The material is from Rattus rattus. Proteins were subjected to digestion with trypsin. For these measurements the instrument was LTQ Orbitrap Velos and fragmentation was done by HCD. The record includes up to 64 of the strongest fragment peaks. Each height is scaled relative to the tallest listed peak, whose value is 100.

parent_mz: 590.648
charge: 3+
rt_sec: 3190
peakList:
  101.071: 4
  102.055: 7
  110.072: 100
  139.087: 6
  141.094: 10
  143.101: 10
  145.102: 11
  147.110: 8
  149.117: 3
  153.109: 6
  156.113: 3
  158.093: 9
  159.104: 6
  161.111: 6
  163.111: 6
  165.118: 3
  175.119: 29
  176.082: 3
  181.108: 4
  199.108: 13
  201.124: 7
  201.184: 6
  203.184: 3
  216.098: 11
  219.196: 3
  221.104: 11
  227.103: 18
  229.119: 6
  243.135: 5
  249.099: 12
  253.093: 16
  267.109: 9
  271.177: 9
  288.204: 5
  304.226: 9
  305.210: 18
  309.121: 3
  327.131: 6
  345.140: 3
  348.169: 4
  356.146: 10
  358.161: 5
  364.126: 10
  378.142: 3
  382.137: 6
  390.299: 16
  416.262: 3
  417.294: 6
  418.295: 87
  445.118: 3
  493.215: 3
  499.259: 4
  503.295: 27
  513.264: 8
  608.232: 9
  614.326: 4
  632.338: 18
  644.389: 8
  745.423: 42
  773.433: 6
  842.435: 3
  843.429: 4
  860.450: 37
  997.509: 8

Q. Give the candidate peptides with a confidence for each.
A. [iTRAQ8plex]-IPEEHDLESQIR (0.99)

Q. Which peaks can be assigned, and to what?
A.
101.071 immonium Q
102.055 immonium E
110.072 immonium H
158.093 y1-NH3
175.119 y1
199.108 internal-PE-CO
201.124 internal-DL-CO
216.098 internal-SQ
227.103 internal-PE
229.119 internal-DL
243.135 internal-LE
249.099 internal-EH-H2O
253.093 internal-HD
267.109 internal-EH
271.177 y2-NH3
288.204 y2
305.210 cleaved tag
327.131 internal-ESQ-H2O
345.140 internal-ESQ
356.146 internal-PEE
358.161 internal-DLE
364.126 internal-EHD-H2O
382.137 internal-EHD
390.299 a1
416.262 y3
418.295 b1
499.259 y8 2+
503.295 y4
513.264 b6 2+
608.232 internal-PEEHD
614.326 y5-H2O
632.338 y5
644.389 b3
745.423 y6
773.433 b4
842.435 y7-H2O
843.429 y7-NH3
860.450 y7
997.509 y8

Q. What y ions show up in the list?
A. y1, y2, y3, y4, y5, y6, y7 and y8.